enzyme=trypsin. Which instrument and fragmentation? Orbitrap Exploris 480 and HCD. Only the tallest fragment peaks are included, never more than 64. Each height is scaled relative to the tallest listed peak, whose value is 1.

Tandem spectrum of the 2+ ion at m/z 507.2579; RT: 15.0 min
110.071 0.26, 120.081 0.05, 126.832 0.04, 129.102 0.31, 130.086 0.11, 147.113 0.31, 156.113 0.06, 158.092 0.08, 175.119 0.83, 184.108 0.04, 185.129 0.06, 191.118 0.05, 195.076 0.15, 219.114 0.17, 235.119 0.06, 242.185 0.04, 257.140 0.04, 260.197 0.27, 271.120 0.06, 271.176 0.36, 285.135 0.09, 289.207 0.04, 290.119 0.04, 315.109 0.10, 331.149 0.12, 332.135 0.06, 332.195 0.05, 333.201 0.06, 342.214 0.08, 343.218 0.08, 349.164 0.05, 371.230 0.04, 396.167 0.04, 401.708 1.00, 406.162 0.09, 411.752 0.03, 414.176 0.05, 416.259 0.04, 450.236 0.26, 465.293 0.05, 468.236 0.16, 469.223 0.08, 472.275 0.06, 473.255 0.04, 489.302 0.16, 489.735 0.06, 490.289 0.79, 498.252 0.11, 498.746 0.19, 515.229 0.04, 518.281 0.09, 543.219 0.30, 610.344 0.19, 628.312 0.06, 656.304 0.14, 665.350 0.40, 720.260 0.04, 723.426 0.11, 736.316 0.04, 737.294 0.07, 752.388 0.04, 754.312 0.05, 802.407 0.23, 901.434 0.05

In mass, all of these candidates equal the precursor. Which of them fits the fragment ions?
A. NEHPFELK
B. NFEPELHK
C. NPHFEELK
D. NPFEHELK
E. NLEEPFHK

NPHFEELK (C).

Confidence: confident, 99%
Peak labels: 110.071 (H immonium), 120.081 (F immonium), 129.102 (y1-H2O), 130.086 (y1-NH3), 147.113 (y1), 184.108 (a2), 195.076 (b2-NH3), 235.119 (internal PH), 242.185 (y2-H2O), 257.140 (internal HF-CO), 260.197 (y2), 285.135 (internal HF), 331.149 (b3-H2O), 332.135 (b3-NH3), 349.164 (b3), 371.230 (y3-H2O), 396.167 (internal HFE-H2O), 401.708 (y6++), 406.162 (internal FEE), 414.176 (internal HFE), 450.236 (y7++), 498.252 (precursor-H2O++), 498.746 (precursor-NH3++), 518.281 (y4), 543.219 (internal HFEE), 665.350 (y5), 737.294 (b6-NH3), 754.312 (b6), 802.407 (y6)